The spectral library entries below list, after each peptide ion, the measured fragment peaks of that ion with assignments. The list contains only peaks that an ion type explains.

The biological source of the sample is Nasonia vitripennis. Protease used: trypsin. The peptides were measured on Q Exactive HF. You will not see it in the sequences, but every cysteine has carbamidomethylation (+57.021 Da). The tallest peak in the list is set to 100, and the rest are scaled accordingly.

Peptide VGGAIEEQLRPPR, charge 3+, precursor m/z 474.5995
<pre>
101.071 | 6 (Imm-Q)
129.102 | 24 (a2)
157.097 | 11 (b2)
175.118 | 5 (y1)
186.087 | 2 (internal GGA)
214.118 | 6 (b3)
352.195 | 2 (y3-17)
369.223 | 12 (y3)
383.735 | 5 (y6^2)
448.257 | 4 (y7^2)
504.263 | 3 (y8-17^2)
512.778 | 15 (y8^2)
569.321 | 20 (y9^2)
604.837 | 9 (y10^2)
633.353 | 56 (y11^2)
638.309 | 8 (b7-18)
661.861 | 100 (y12^2)
749.443 | 3 (y6-17)
878.473 | 2 (y7-17)
1007.518 | 1 (y8-17)
</pre>
Posterior probability: 99%